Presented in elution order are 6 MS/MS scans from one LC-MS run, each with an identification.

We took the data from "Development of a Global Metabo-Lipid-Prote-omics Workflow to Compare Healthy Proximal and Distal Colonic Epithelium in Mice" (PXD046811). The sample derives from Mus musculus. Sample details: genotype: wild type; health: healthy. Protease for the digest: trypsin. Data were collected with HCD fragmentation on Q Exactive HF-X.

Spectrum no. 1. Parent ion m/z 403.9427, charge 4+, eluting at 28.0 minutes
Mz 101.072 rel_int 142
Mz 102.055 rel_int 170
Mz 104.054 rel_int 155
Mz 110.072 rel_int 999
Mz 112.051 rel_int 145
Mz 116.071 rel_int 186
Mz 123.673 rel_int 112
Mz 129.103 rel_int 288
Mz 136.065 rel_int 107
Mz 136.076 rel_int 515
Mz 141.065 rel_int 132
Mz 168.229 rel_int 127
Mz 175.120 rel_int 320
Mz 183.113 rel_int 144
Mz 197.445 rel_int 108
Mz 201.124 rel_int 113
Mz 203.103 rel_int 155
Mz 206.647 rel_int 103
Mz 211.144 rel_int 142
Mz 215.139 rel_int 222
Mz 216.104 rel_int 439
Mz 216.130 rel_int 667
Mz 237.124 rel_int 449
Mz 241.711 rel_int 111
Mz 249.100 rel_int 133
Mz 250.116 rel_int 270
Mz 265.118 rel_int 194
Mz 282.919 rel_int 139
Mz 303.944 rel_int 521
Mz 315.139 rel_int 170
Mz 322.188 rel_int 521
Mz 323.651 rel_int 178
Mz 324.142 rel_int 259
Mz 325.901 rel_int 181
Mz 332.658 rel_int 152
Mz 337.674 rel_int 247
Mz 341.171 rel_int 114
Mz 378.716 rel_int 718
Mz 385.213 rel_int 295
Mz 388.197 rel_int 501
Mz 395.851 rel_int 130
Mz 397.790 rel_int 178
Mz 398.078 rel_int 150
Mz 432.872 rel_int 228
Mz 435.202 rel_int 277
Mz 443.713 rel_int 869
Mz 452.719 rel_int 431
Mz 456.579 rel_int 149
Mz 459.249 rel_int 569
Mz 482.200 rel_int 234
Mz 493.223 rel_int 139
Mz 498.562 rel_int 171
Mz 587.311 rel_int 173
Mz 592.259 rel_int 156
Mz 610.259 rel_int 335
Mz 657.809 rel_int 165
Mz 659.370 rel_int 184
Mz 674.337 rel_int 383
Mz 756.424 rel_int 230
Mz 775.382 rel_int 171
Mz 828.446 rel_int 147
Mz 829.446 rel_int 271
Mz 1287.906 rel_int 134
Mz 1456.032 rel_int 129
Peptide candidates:
- TEHNQVETSQHFR | near certain
Matched intensity: 37%
Protein match: Isoform Epsilon of Lamina-associated polypeptide 2, isoforms beta/delta/epsilon/gamma (Tmpo, Q61029-3)
Annotation: y1 +R at 175.120, y2 +F at 322.188, y3 +H at 459.249, y4 +Q at 587.311, y5 +S at 674.337, y5^2 at 337.674, y6 +T at 775.382, y6^2 at 388.197, y7^2 +E at 452.719, b4 at 482.200, b5 +Q at 610.259, y7-H2O^2 at 443.713, a2 at 203.103, imm(Q) at 101.072, imm(E) at 102.055, imm(H) at 110.072

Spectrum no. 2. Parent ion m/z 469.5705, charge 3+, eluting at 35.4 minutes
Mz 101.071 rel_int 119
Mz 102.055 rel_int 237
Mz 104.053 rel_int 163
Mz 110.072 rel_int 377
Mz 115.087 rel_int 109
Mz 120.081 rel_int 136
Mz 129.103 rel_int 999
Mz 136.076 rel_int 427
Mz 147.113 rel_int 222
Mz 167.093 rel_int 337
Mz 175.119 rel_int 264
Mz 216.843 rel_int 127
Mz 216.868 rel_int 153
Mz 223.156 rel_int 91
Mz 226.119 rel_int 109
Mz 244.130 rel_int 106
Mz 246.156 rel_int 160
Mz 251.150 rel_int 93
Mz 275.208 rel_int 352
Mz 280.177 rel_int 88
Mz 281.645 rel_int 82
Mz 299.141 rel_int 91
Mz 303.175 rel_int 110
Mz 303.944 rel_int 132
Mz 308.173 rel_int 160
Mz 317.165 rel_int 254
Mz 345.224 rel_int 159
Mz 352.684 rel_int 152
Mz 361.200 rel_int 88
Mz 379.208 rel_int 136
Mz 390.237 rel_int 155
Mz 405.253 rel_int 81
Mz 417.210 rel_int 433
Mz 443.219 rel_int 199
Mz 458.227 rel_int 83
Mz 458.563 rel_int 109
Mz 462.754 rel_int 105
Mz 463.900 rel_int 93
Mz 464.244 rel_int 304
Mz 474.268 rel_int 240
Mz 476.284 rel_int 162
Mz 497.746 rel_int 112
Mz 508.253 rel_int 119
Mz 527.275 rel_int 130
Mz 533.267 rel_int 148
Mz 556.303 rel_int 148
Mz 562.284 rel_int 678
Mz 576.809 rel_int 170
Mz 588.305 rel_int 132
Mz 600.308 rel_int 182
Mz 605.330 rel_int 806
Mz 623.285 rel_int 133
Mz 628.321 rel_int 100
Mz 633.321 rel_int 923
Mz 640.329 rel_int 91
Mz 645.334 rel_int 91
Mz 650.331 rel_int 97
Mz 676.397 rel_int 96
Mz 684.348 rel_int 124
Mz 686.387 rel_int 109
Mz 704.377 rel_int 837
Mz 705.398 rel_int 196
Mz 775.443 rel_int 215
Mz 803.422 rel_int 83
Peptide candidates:
- HLQENTQLHMR | very likely
Matched intensity: 16%
Protein match: TNF receptor-associated factor 6 (Traf6, P70196)
Annotation: y1 +R at 175.119, y3 +HM at 443.219, y4 +L at 556.303, b2 +HL at 251.150, b3 +Q at 379.208, b4 +E at 508.253, b3-H2O at 361.200, a2 at 223.156, p-NH3^3 at 463.900, imm(Q) at 101.071, imm(E) at 102.055, imm(M) at 104.053, imm(H) at 110.072

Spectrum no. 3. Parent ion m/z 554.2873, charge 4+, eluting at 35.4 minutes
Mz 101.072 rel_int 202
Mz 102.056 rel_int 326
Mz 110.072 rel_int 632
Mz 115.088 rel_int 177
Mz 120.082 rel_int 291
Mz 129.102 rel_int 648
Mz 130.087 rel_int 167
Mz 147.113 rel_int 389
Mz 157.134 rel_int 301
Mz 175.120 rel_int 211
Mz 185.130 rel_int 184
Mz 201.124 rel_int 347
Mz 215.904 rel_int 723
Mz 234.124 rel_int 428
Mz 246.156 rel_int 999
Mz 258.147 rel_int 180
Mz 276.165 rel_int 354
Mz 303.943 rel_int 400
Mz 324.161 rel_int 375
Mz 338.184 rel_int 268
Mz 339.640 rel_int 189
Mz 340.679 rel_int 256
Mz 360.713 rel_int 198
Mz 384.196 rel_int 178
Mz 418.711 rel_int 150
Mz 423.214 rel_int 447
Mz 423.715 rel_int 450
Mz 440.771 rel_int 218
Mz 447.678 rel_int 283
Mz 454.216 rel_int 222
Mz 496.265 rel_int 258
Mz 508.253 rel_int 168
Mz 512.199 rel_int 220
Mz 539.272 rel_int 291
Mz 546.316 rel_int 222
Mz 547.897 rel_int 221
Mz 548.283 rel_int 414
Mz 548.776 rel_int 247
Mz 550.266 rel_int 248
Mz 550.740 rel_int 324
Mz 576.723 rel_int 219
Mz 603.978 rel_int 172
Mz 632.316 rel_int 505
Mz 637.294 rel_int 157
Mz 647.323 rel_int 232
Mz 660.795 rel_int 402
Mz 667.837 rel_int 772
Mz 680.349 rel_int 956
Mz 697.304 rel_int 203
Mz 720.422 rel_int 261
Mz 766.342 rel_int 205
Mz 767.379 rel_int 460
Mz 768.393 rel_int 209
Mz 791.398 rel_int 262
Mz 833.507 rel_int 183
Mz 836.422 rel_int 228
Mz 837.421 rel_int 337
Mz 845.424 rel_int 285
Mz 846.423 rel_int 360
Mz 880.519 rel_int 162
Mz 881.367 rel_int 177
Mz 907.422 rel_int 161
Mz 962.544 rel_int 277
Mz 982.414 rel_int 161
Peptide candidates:
- RKPC(+57.02)PAGSGPSPAALSPSPSHR | very likely
Matched intensity: 23%
Protein match: MICAL-like protein 2 (Micall2, Q3TN34)
Annotation: y1 +R at 175.120, y4 +PSH at 496.265, y6 +PS at 680.349, y6^2 at 340.679, y7 +S at 767.379, b13^2 at 632.316, b14^2 +A at 667.837, b8-H2O at 836.422, b8-H2O^2 at 418.711, b11-H2O^2 at 539.272, imm(H) at 110.072

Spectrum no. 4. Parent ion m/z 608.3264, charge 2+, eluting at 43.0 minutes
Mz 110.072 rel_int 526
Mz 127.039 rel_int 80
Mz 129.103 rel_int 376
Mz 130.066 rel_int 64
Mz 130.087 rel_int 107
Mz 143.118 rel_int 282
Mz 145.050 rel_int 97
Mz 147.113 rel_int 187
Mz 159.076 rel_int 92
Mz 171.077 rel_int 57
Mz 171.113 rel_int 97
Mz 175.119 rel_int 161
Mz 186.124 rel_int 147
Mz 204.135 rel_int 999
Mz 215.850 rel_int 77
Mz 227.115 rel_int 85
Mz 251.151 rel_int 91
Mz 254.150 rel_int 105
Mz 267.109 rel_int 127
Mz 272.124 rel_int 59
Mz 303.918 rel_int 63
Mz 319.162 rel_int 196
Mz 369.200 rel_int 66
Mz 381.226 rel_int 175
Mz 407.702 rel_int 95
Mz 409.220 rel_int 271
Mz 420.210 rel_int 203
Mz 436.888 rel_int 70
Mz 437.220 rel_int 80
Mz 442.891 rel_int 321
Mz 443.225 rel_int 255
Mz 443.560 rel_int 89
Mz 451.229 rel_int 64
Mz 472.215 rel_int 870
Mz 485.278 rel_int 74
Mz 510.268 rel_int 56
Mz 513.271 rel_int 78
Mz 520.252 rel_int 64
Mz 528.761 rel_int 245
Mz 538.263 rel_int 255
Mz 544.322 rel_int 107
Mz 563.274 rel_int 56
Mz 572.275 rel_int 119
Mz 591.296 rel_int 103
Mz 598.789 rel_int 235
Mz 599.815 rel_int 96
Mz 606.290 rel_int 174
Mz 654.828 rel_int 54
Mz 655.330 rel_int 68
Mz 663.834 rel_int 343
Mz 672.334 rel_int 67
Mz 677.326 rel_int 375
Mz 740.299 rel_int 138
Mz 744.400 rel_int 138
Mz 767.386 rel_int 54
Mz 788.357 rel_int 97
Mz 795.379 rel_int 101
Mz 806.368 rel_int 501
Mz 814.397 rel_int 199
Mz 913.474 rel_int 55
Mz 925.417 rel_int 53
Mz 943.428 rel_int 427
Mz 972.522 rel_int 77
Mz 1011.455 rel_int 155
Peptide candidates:
- SRLDAELGAQR | very likely
Matched intensity: 7%
Protein match: Synemin (Synm, Q70IV5)
Annotation: y1 +R at 175.119, y5 at 544.322, y7 +AE at 744.400, y9 +LD at 972.522, b6 at 672.334, b9 +LGA at 913.474, b2-NH3 at 227.115, p-NH3^2 at 599.815

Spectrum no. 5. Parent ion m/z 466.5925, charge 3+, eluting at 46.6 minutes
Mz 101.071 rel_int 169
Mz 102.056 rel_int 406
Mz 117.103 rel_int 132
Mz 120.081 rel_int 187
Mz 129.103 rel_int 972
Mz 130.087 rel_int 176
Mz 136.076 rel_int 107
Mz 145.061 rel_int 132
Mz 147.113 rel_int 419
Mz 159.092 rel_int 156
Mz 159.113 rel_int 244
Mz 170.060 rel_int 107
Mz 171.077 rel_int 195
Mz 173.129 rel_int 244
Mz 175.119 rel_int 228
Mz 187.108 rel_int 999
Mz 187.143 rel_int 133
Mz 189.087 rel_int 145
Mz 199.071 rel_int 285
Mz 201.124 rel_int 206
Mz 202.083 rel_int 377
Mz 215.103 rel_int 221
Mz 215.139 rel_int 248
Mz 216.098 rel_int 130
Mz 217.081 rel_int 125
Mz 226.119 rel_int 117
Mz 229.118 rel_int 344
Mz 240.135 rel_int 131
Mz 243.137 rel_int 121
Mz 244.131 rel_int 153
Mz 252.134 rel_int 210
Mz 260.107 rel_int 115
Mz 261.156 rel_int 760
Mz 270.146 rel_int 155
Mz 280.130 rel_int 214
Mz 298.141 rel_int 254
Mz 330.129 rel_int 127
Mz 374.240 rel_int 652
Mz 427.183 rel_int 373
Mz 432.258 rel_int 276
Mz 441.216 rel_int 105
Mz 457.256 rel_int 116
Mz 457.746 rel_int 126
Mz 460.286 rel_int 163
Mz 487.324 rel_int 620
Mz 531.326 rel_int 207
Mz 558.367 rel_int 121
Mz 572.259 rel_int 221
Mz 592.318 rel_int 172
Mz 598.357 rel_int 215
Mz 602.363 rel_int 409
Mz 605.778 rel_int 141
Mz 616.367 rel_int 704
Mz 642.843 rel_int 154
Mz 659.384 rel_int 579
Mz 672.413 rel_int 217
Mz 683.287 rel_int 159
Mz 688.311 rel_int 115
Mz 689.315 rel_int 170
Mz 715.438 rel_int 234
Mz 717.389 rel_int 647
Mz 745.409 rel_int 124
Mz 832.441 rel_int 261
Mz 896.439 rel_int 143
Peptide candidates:
- ITVEDSDKHLLK | very likely
Matched intensity: 16%
Protein match: Mitochondrial disaggregase (Clpb, Q60649)
Annotation: y1 +K at 147.113, y3^2 +LL at 187.143, y10^2 at 592.318, y11^2 +T at 642.843, b2 +IT at 215.139, y1-H2O at 129.103, y1-NH3 at 130.087, imm(E) at 102.056

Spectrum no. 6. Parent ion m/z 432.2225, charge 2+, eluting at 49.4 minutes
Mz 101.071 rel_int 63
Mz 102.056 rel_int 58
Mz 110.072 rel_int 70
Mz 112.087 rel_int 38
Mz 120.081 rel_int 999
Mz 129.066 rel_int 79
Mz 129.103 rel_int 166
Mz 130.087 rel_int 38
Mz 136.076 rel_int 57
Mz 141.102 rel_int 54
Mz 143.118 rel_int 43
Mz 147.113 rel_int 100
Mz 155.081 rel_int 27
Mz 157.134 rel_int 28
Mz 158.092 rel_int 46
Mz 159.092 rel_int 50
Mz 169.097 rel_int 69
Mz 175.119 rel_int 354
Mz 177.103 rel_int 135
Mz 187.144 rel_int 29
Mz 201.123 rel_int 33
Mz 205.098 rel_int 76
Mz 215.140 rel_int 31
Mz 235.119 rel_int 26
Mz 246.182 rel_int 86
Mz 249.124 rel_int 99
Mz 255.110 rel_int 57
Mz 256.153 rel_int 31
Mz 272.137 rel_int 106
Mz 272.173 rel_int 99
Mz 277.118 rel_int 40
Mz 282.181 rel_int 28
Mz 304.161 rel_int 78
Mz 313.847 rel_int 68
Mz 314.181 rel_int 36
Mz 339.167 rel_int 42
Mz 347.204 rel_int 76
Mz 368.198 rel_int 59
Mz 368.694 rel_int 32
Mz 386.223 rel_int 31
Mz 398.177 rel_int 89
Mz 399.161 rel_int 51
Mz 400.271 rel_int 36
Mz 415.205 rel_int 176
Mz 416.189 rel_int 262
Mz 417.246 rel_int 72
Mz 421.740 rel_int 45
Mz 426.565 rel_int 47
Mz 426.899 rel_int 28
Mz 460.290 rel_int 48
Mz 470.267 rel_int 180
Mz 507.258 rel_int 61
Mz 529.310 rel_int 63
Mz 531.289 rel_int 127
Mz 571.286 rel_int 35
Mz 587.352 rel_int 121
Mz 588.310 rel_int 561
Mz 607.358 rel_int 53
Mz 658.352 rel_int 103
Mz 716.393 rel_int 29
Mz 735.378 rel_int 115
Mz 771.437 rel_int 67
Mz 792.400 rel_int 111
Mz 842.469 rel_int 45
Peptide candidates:
- AGFGNLER | near certain
Matched intensity: 48%
Protein match: Fibroleukin (Fgl2, P12804)
Annotation: y1 +R at 175.119, y2 +E at 304.161, y3 +L at 417.246, y4 +N at 531.289, y5 +G at 588.310, y6 +F at 735.378, y7 +G at 792.400, b2 +AG at 129.066, y1-NH3 at 158.092, y5-NH3 at 571.286, a2 at 101.071, internal GF-CO at 177.103, internal GF at 205.098, imm(E) at 102.056, imm(R-NH3) at 112.087, imm(F) at 120.081